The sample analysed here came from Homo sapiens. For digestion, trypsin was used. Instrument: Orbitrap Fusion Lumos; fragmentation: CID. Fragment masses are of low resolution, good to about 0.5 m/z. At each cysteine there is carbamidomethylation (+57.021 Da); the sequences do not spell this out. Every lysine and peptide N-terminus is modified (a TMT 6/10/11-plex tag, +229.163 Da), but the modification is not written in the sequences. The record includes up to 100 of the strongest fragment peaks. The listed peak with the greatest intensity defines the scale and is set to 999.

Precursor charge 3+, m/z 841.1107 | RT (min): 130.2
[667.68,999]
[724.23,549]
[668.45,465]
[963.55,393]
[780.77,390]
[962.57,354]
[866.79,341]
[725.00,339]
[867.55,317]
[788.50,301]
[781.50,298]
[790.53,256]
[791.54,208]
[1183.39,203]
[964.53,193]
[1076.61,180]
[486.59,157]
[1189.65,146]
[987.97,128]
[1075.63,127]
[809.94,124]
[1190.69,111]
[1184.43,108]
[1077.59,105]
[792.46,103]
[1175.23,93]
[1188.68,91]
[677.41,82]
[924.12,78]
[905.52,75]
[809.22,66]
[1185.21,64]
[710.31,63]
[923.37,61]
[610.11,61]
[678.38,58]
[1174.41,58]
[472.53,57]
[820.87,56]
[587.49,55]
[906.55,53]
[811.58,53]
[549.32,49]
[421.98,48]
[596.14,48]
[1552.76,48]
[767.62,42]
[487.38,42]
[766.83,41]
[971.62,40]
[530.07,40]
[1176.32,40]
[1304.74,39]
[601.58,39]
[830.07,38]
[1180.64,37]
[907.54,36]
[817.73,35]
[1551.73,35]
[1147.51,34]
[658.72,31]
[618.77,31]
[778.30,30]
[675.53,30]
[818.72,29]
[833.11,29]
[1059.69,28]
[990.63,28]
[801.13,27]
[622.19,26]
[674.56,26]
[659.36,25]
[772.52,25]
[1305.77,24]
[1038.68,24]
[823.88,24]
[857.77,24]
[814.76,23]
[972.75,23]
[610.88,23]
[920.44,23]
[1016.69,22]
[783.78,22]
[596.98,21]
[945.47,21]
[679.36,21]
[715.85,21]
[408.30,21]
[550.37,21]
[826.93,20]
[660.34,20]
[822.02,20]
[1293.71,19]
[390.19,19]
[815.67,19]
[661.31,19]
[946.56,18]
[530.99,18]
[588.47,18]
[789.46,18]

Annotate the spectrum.
549.32 is y4, 677.41 is y5, 790.53 is y6, 905.52 is y7, 962.57 is y8, 1075.63 is y9, 1188.68 is y10, 587.49 is b1, 674.56 is b2, 971.62 is b5, 486.59 is b5²⁺, 667.68 is b8²⁺, 724.23 is b9²⁺, 780.77 is b10²⁺, 809.22 is b11²⁺, 866.79 is b12²⁺, 1174.41 is b17²⁺, 659.36 is y5-H2O, 772.52 is y6-H2O, 550.37 is y4+i, 588.47 is b1+i, 906.55 is y7+i, 972.75 is b5+i

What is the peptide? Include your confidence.
  KSPAESCDLLGDIQTCIR: 0.99

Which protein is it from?
Myb-binding protein 1A (MYBBP1A, Q9BQG0), residues 608 to 625.

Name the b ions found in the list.
b1, b2, b5, b8, b9, b10, b11, b12 and b17.

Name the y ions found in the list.
y4, y5, y6, y7, y8, y9 and y10.

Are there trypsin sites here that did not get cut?
The enzyme failed to cut after K1, giving a count of 1.